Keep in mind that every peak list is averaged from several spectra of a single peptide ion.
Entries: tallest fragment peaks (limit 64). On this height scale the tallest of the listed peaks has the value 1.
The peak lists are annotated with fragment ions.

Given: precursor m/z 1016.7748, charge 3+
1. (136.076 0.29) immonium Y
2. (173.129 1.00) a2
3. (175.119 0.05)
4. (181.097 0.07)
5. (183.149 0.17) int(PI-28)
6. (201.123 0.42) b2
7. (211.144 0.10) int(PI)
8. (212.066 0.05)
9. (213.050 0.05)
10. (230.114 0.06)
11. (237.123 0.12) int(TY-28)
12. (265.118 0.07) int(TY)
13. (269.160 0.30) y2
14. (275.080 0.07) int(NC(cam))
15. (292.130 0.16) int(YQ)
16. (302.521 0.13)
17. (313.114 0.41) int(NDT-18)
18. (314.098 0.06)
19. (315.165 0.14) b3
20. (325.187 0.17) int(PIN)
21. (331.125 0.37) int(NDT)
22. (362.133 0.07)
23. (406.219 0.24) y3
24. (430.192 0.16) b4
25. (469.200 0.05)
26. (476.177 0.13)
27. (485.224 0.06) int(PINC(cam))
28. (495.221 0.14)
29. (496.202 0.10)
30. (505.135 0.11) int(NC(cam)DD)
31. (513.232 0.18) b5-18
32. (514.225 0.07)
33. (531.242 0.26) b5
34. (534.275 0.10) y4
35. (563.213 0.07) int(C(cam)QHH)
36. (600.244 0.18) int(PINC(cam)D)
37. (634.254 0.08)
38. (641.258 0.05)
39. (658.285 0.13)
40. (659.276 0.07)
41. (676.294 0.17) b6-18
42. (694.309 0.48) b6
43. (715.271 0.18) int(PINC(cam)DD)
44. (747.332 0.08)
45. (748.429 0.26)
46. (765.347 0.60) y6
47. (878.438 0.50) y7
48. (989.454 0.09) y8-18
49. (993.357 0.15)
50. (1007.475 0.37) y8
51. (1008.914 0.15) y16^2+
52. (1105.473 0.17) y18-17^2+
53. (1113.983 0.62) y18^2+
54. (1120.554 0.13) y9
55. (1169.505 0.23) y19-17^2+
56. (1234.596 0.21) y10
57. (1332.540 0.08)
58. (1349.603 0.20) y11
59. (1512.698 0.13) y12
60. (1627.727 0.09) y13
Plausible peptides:
  SINDTYQPINC(cam)DDYDNLELAC(cam)QHHL	0.99
Chemical formula: C128H190N36O47S2
Calculated monoisotopic mass: 3047.3025 Da
Matched intensity: 83%
Order taken from the database: S1-I2, P8-I9, N10-D12, A20-C21, H24-L25

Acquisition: Sample: Escherichia coli. Note that fragmentation was by HCD.